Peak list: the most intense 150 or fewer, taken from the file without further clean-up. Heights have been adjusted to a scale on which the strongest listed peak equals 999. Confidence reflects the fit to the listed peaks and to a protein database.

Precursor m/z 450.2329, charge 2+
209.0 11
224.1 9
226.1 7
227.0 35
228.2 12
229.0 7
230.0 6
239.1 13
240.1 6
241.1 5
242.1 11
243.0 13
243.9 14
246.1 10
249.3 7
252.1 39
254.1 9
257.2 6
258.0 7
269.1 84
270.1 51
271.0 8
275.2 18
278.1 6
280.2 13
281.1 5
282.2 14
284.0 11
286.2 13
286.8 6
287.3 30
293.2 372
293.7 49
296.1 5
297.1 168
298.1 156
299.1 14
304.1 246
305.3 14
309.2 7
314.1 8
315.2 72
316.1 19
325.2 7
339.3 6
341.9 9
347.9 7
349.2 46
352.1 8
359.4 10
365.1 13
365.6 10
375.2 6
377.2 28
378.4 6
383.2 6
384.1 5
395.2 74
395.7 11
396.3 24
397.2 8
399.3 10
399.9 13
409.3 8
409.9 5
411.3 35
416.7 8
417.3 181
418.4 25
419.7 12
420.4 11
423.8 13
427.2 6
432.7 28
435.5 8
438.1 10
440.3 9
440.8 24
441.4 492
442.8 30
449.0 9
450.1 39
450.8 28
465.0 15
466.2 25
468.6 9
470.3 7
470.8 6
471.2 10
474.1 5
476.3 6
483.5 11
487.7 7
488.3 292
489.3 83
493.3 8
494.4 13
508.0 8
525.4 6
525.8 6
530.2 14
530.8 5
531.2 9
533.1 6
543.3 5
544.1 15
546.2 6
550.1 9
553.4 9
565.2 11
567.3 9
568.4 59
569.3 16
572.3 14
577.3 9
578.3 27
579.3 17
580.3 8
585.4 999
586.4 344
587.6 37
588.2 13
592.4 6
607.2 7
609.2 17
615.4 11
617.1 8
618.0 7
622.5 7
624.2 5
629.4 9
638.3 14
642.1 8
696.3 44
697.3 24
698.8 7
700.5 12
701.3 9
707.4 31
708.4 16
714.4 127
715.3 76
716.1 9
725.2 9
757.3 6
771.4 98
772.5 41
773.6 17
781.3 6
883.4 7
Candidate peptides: {"QGEPAIER": "99%"}
Modified residues: none | Formula: C37H62N12O14 | Theoretical neutral mass: 898.4508 Da | Cleavages seen: 6 of 7 | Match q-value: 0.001 | Neutral mass: 898.451 Da
Ions assigned: 293.2: y5^2, 297.1: b3-H2O, 304.1: y2, 315.2: b3, 395.2: b4-NH3, 417.3: y3, 418.4: y3+i, 441.4: precursor-H2O^2, 466.2: b5-NH3, 488.3: y4, 489.3: y4+i, 578.3: b6-H2O, 585.4: y5, 586.4: y5+i, 696.3: y6-H2O, 707.4: b7-H2O, 708.4: b7-H2O+i, 714.4: y6, 715.3: y6+i, 771.4: y7, 772.5: y7+i

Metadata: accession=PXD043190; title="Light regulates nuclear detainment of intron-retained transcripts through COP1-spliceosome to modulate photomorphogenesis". Material from Arabidopsis thaliana was analysed. Experimental condition: genotype: DCS5 overexpression (YFP tag); treatment: immunoprecipitation bait DCS5 (YFP tag). Cleaved with trypsin. Acquisition details: instrument Orbitrap Fusion, fragmentation HCD. Fragments were measured at unit resolution, so match them within 0.5 m/z.